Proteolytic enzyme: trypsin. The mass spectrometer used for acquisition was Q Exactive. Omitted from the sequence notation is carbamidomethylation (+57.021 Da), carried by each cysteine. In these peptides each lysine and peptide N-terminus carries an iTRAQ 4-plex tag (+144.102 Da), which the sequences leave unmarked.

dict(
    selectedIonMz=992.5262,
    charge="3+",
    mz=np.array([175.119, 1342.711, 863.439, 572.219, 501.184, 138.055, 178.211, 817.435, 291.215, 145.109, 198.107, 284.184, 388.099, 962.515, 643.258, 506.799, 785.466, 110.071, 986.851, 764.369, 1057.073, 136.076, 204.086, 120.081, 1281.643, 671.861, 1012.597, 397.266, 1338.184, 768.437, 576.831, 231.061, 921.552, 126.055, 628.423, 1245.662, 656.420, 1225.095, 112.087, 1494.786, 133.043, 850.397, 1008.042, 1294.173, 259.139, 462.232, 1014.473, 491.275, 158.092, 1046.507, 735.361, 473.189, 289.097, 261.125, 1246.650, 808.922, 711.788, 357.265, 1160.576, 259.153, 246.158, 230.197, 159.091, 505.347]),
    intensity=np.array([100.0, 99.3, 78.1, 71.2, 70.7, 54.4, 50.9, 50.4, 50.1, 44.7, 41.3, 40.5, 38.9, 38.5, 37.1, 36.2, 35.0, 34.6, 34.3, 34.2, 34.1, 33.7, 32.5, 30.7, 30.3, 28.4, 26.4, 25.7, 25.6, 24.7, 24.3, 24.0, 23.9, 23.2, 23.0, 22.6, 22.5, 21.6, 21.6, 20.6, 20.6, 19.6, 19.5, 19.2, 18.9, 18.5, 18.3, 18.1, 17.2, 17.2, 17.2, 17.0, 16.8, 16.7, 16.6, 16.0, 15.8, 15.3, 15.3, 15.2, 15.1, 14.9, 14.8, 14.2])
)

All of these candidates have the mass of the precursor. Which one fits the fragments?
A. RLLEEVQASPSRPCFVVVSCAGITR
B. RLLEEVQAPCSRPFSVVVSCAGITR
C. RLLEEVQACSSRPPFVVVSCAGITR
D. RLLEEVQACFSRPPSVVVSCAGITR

RLLEEVQACFSRPPSVVVSCAGITR, listed as D. Ion types: b and y; matched: 15 for A, 15 for B, 15 for C and 18 for D.

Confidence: near certain, 99%
Annotation: 112.087 imm(R-NH3) | 120.081 imm(F) | 133.043 imm(C(cam)) | 145.109 whole tag | 158.092 y_1-NH3+ | 175.119 y_1+ | 259.139 y_2-NH3+ | 289.097 int(CAG) | 397.266 b_2-NH3+ | 506.799 b_7++ | 628.423 a_4+ | 656.420 b_4+ | 671.861 y_13++ | 764.369 y_7+ | 768.437 b_5-NH3+ | 785.466 b_5+ | 808.922 b_12-NH3++ | 817.435 b_12++ | 863.439 y_8+ | 962.515 y_9+ | 986.851 precursor-NH3+++ | 1012.597 b_7+ | 1057.073 b_17++ | 1160.576 y_21++ | 1225.095 y_22++ | 1245.662 y_12+ | 1281.643 y_23++ | 1294.173 b_22++ | 1338.184 y_24++ | 1342.711 y_13+